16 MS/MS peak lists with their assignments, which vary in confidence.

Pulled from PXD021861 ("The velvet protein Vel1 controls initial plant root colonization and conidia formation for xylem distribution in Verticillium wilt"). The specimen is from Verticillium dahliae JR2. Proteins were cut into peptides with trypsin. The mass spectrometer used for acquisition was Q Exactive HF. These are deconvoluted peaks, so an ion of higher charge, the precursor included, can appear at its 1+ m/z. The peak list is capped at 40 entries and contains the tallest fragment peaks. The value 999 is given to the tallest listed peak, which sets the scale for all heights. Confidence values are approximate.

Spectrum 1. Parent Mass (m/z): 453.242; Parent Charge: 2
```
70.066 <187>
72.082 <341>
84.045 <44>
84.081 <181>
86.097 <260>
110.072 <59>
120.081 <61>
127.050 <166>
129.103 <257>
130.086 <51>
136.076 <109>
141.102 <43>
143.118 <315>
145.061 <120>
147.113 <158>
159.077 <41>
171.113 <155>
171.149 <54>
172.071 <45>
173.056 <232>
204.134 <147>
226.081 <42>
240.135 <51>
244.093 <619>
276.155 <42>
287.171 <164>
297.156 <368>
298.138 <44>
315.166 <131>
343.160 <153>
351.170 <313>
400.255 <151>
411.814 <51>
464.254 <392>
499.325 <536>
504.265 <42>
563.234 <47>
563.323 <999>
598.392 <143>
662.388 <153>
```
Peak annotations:
- 147.11: y1
- 204.13: y2
- 351.17: y3
- 464.25: y4
- 563.32: y5
- 662.39: y6
- 173.06: b2
- 244.09: b3
- 343.16: b4
- 129.10: y1-H2O
- 130.09: y1-NH3
- 287.17: y3-CH4SO
- 400.26: y4-CH4SO
- 499.33: y5-CH4SO
- 598.39: y6-CH4SO
- 226.08: b3-H2O
- 145.06: a2
- 315.17: a4
- 143.12: int. AV-CO
- 171.11: int. AV
- 72.08: imm(V)
- 84.08: imm(K-NH3)
- 86.10: imm(L/I)
Assignment: GDAVVLM[+15.9949]GK
How sure: near certain

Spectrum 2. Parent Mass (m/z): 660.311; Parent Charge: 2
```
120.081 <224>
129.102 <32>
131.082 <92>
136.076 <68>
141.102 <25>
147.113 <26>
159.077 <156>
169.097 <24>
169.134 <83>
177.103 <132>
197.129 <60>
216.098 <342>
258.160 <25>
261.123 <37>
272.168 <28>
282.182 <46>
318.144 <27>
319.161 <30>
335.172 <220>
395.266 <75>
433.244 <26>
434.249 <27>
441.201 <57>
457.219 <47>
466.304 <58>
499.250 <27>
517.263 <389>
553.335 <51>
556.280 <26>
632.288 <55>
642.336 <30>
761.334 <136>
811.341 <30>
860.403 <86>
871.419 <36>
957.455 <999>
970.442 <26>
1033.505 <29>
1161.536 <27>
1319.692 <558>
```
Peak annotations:
- 147.11: y1
- 517.26: y5
- 632.29: y6
- 761.33: y7
- 860.40: y8
- 957.46: y9
- 1161.54: y11
- 159.08: b2
- 216.10: b3
- 129.10: y1-H2O
- 499.25: y5-H2O
- 131.08: a2
- 169.13: int. PV-CO
- 197.13: int. PV
- 441.20: int. PVED
- 120.08: imm(F)
Assignment: SAGFPVEDPSGEK
How sure: near certain

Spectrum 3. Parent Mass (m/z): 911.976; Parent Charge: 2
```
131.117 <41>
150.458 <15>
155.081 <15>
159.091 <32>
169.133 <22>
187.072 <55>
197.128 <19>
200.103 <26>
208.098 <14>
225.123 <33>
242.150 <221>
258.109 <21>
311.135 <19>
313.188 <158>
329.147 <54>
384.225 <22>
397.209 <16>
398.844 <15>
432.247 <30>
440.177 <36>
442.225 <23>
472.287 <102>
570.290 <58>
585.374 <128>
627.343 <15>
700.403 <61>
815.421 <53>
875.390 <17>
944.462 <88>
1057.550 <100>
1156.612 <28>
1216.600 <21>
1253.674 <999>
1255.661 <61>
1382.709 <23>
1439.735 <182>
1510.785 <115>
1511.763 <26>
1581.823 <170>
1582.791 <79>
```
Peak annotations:
- 472.29: y4
- 585.37: y5
- 700.40: y6
- 815.42: y7
- 944.46: y8
- 1057.55: y9
- 1156.61: y10
- 1253.67: y11
- 627.34: y11^2+
- 1382.71: y12
- 1439.74: y13
- 1510.79: y14
- 1581.82: y15
- 242.15: b2
- 313.19: b3
- 384.23: b4
- 570.29: b6
- 225.12: b2-NH3
- 169.13: int. PV-CO
- 187.07: int. GE
- 197.13: int. PV
- 200.10: int. QA
- 258.11: int. AGE
- 329.15: int. AAGE
Assignment: LQAAGEPVLEDDLPSLR
How sure: very likely

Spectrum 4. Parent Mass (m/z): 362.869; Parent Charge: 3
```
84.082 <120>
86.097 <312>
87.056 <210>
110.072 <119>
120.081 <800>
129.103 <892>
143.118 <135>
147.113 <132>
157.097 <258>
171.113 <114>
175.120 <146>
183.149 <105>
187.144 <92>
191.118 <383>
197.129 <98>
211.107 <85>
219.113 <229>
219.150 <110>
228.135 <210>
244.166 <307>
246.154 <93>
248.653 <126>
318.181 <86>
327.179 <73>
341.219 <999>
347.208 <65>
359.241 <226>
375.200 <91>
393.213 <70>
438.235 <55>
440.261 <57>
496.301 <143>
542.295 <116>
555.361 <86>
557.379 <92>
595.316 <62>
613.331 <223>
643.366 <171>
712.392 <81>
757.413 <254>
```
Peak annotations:
- 147.11: y1
- 244.17: y2
- 341.22: y3
- 171.11: y3^2+
- 542.30: y5
- 613.33: y6
- 157.10: b2
- 228.14: b3
- 375.20: b4
- 438.24: y4-NH3
- 595.32: y6-H2O
- 129.10: a2
- 347.21: a4
- 191.12: int. AF-CO
- 219.11: int. AF
- 318.18: int. VAF
- 84.08: imm(K-NH3)
- 87.06: imm(N)
- 120.08: imm(F)
Assignment: GVAFVASNPPK
How sure: near certain

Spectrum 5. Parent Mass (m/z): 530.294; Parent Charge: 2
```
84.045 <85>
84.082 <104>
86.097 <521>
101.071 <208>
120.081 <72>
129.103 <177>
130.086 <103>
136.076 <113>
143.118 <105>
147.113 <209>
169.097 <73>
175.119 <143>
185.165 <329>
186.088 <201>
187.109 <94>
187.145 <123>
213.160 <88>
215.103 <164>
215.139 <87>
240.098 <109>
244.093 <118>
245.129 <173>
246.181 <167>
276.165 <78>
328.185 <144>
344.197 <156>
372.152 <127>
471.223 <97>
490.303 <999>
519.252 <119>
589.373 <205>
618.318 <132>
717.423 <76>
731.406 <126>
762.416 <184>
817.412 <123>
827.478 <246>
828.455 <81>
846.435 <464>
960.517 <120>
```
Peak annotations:
- 147.11: y1
- 246.18: y2
- 490.30: y4
- 589.37: y5
- 960.52: y8
- 215.10: b2
- 471.22: b4
- 129.10: y1-H2O
- 130.09: y1-NH3
- 187.11: a2
- 344.20: int. VPF
- 372.15: int. DQQ
- 84.05: imm(Q-NH3)
- 84.08: imm(K-NH3)
- 101.07: imm(Q)
- 120.08: imm(F)
Assignment: VDQQVPFVK
How sure: near certain

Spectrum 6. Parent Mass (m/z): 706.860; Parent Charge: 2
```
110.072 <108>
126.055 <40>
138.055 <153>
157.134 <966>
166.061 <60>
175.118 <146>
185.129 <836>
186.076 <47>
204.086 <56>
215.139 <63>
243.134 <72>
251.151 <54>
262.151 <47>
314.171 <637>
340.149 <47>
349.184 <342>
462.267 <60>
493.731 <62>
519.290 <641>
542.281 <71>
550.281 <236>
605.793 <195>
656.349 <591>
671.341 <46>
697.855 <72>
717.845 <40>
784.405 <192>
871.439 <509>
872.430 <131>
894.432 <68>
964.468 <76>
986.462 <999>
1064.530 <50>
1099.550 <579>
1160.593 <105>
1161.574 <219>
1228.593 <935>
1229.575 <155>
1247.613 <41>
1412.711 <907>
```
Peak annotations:
- 175.12: y1
- 262.15: y2
- 349.18: y3
- 462.27: y4
- 519.29: y5
- 656.35: y6
- 784.41: y7
- 871.44: y8
- 986.46: y9
- 493.73: y9^2+
- 1099.55: y10
- 550.28: y10^2+
- 1228.59: y11
- 671.34: y12^2+
- 185.13: b2
- 314.17: b3
- 542.28: b5
- 894.43: b8
- 1064.53: b10
- 605.79: y11-H2O^2+
- 157.13: a2
- 697.86: p-H2O^2+
- 1412.71: p
- 215.14: int. IE-CO
- 243.13: int. IE
- 110.07: imm(H)
Assignment: AIELDSQHGISSR
How sure: near certain

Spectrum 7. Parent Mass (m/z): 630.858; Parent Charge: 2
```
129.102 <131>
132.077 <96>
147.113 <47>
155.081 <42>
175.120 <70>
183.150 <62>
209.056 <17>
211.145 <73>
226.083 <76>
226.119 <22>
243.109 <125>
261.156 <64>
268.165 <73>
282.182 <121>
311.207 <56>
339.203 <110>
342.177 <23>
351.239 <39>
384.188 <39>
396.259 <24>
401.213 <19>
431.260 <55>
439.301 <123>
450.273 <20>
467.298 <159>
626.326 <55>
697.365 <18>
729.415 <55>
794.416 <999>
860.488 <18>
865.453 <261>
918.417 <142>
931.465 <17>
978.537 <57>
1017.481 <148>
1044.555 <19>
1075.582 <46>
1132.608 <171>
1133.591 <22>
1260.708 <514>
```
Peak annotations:
- 175.12: y1
- 401.21: y3
- 626.33: y5
- 697.37: y6
- 794.42: y7
- 865.45: y8
- 978.54: y9
- 1075.58: y10
- 1132.61: y11
- 396.26: b4
- 467.30: b5
- 860.49: b9
- 384.19: y3-NH3
- 450.27: b5-NH3
- 439.30: a5
- 1260.71: p
- 155.08: int. GP
- 183.15: int. PL-CO
- 211.15: int. PL
- 226.12: int. PQ
- 268.17: int. GPL
- 282.18: int. PLA
- 339.20: int. GPLA
Assignment: KGPLAPAPQPER
How sure: near certain

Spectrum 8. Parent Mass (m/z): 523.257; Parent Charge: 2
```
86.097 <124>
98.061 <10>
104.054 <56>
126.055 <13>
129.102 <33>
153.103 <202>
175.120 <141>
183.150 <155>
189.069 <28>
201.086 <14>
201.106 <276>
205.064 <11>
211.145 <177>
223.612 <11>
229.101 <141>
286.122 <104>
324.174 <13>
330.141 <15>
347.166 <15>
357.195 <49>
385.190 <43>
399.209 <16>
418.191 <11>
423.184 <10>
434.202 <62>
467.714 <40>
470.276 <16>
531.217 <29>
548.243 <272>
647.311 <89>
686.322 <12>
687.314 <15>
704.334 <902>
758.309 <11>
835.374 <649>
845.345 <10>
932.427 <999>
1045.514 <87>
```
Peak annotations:
- 175.12: y1
- 347.17: y3
- 434.20: y4
- 548.24: y5
- 647.31: y6
- 704.33: y7
- 835.37: y8
- 418.19: y8^2+
- 932.43: y9
- 211.15: b2
- 399.21: b4
- 330.14: y3-NH3
- 531.22: y5-NH3
- 686.32: y7-H2O
- 324.17: b3-H2O
- 183.15: a2
- 1045.51: p
- 189.07: int. MG
- 201.11: int. PM-CO
- 229.10: int. PM
- 286.12: int. PMG
- 385.19: int. PMGV
- 86.10: imm(L/I)
- 104.05: imm(M)
Assignment: LPMGVNSGDR
How sure: near certain

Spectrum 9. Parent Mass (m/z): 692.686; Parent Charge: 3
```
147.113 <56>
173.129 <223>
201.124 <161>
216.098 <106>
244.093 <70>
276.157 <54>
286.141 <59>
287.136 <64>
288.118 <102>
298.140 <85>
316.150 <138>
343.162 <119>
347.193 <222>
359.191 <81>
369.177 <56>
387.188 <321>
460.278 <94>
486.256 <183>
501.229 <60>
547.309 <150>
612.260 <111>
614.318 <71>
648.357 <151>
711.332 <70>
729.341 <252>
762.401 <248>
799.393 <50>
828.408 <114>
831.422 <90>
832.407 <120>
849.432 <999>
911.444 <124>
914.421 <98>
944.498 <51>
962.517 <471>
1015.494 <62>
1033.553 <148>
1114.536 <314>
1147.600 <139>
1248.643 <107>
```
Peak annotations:
- 147.11: y1
- 276.16: y2
- 347.19: y3
- 460.28: y4
- 547.31: y5
- 648.36: y6
- 762.40: y7
- 849.43: y8
- 962.52: y9
- 1033.55: y10
- 1147.60: y11
- 1248.64: y12
- 201.12: b2
- 316.15: b3
- 387.19: b4
- 486.26: b5
- 614.32: b6
- 729.34: b7
- 828.41: b8
- 1114.54: b11
- 831.42: y8-H2O
- 832.41: y8-NH3
- 944.50: y9-H2O
- 298.14: b3-H2O
- 369.18: b4-H2O
- 711.33: b7-H2O
- 911.44: b9-H2O
- 173.13: a2
- 359.19: a4
- 216.10: int. TN
- 244.09: int. QD
- 286.14: int. DAV
- 287.14: int. TNA
- 288.12: int. TDA
- 343.16: int. VQD
Assignment: VTDAVQDVTNALSNTSIAEK
How sure: near certain

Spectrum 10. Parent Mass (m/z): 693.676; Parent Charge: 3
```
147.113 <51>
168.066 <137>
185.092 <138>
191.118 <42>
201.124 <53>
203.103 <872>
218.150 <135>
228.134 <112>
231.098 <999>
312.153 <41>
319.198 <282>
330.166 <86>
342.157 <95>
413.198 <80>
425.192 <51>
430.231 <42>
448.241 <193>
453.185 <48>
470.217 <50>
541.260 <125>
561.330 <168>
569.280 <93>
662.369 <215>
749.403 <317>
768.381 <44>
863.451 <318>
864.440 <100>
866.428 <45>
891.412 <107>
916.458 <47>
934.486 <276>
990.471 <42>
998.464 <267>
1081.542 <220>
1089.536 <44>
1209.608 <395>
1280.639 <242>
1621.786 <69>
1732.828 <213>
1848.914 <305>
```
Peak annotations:
- 147.11: y1
- 218.15: y2
- 319.20: y3
- 448.24: y4
- 561.33: y5
- 662.37: y6
- 749.40: y7
- 863.45: y8
- 934.49: y9
- 1081.54: y10
- 1209.61: y12
- 1280.64: y13
- 1621.79: y16
- 1848.91: y18
- 231.10: b2
- 330.17: b3
- 998.46: b10
- 201.12: y2-NH3
- 430.23: y4-H2O
- 916.46: y9-H2O
- 1732.83: y17-NH3
- 866.43: y17-H2O^2+
- 312.15: b3-H2O
- 203.10: a2
- 228.13: int. VQ
- 342.16: int. FGH
- 470.22: int. QFGH
Assignment: TEVQFGHAGAFANSTLETAK
How sure: near certain

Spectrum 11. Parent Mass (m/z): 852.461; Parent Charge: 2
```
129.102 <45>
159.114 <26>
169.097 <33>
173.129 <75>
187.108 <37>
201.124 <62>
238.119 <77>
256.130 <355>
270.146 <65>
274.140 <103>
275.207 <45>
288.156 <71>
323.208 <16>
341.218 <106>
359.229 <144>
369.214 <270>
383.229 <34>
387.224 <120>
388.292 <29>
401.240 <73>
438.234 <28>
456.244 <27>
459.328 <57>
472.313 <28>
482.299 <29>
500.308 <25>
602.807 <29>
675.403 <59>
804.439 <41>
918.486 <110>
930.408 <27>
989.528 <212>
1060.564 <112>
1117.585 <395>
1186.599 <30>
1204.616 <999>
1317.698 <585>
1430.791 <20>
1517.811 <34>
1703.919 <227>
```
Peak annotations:
- 275.21: y2
- 388.29: y3
- 459.33: y4
- 675.40: y6
- 804.44: y7
- 918.49: y8
- 989.53: y9
- 1060.56: y10
- 1117.59: y11
- 1204.62: y12
- 602.81: y12^2+
- 1317.70: y13
- 1430.79: y14
- 1517.81: y15
- 187.11: b2
- 274.14: b3
- 387.22: b4
- 500.31: b5
- 129.10: y1-H2O
- 1186.60: y12-H2O
- 169.10: b2-H2O
- 256.13: b3-H2O
- 369.21: b4-H2O
- 482.30: b5-H2O
- 159.11: a2
- 359.23: a4
- 472.31: a5
- 1703.92: p
- 173.13: int. SI-CO
- 201.12: int. SI
- 270.15: int. SSI-H2O
- 288.16: int. SSI
- 401.24: int. SSII
Assignment: VSSIISGAANESEALKK
How sure: near certain

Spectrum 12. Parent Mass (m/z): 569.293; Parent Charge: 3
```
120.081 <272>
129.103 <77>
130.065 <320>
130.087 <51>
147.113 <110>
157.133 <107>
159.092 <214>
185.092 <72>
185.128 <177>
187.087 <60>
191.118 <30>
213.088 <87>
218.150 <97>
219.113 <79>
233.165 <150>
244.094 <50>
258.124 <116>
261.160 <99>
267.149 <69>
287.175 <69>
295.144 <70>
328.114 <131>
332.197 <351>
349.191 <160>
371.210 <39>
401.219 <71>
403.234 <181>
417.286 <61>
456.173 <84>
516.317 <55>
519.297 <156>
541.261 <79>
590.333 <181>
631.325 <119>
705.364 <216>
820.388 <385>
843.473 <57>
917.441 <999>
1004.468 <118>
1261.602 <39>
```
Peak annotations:
- 147.11: y1
- 218.15: y2
- 349.19: y3
- 519.30: y5
- 590.33: y6
- 705.36: y7
- 820.39: y8
- 917.44: y9
- 1004.47: y10
- 185.13: b2
- 332.20: b3
- 516.32: b5
- 129.10: y1-H2O
- 130.09: y1-NH3
- 157.13: a2
- 185.09: int. SP
- 191.12: int. AF-CO
- 213.09: int. PD
- 219.11: int. AF
- 233.17: int. FI-CO
- 244.09: int. DAG
- 258.12: int. AW
- 261.16: int. FI
- 328.11: int. PDD
- 371.21: int. IAW
- 403.23: int. AFIA
- 456.17: int. PDDAG
- 120.08: imm(F)
- 159.09: imm(W)
Assignment: IAFIAWSPDDAGIMAK
How sure: near certain

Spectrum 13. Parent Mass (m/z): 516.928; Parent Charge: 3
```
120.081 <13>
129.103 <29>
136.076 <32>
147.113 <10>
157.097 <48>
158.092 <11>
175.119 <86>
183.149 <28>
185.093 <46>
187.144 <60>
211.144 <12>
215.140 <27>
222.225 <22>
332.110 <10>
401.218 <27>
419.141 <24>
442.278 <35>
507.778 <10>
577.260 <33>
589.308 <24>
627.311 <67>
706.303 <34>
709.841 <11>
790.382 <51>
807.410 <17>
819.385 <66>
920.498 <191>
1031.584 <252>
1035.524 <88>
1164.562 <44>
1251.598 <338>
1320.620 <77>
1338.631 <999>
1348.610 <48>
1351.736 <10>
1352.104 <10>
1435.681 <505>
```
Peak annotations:
- 175.12: y1
- 401.22: y3
- 807.41: y6
- 920.50: y7
- 1035.52: y8
- 1164.56: y9
- 1251.60: y10
- 1338.63: y11
- 1435.68: y12
- 211.14: b2
- 158.09: y1-NH3
- 790.38: y6-NH3
- 1320.62: y11-H2O
- 183.15: a2
- 157.10: int. PS-CO
- 185.09: int. PS
- 332.11: int. SED
- 419.14: int. SSED
- 136.08: imm(Y)
Assignment: LPSSEDIYSRPER
How sure: near certain

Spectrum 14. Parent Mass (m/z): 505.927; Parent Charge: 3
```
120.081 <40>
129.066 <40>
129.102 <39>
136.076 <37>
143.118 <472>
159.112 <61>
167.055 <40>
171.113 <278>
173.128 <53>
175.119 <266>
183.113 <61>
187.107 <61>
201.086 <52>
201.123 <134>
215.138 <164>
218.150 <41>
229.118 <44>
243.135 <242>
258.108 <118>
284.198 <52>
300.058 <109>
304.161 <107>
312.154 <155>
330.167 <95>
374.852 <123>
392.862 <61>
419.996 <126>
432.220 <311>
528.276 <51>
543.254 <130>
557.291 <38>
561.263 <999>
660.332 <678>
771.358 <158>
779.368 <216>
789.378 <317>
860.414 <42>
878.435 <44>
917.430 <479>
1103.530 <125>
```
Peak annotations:
- 175.12: y1
- 304.16: y2
- 432.22: y3
- 561.26: y4
- 660.33: y5
- 789.38: y6
- 860.41: y7
- 917.43: y8
- 1103.53: y10
- 171.11: b2
- 284.20: b3
- 543.25: y4-H2O
- 771.36: y6-H2O
- 143.12: a2
- 129.07: int. GA
- 159.11: int. SV-CO
- 187.11: int. SV
- 201.09: int. AE
- 201.12: int. EV-CO
- 215.14: int. LE-CO
- 229.12: int. EV
- 243.14: int. LE
- 258.11: int. EQ
- 312.15: int. LES-H2O
- 330.17: int. LES
Assignment: AVLESVGAEVEQER
How sure: near certain

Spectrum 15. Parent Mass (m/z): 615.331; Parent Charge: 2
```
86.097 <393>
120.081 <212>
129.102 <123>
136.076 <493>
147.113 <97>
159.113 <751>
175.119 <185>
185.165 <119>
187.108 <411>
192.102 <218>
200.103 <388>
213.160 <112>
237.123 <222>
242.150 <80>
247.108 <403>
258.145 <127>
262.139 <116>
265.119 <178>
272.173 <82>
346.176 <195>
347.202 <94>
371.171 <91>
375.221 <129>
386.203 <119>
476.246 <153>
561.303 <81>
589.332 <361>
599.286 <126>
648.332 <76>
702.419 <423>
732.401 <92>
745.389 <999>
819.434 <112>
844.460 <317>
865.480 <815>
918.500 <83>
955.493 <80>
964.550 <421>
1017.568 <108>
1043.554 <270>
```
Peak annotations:
- 147.11: y1
- 262.14: y2
- 375.22: y3
- 561.30: y4
- 648.33: y5
- 745.39: y6
- 844.46: y7
- 1043.55: y9
- 187.11: b2
- 258.15: b3
- 386.20: b4
- 129.10: y1-H2O
- 955.49: y8-NH3
- 159.11: a2
- 200.10: int. AQ
- 371.17: int. PSW
- 599.29: int. PSWLD
- 86.10: imm(L/I)
Assignment: SVAQVPSWLDK
How sure: near certain

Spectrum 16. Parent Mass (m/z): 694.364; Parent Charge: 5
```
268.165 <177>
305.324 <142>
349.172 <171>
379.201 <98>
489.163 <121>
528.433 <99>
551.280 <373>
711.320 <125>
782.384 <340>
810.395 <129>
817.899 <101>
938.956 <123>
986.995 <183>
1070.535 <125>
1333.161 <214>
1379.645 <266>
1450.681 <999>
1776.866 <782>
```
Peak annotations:
- 349.17: y3
- 551.28: y10^2+
- 1379.65: y12
- 1450.68: y13
- 782.38: y14^2+
- 817.90: y15^2+
- 1776.87: y17
- 987.00: y19^2+
- 711.32: b8-H2O
- 810.40: b9-H2O
- 268.17: int. PVA
Assignment: AATDAGLEVLQLIAEPVAAALAYDARPEAEVSDK
How sure: toss-up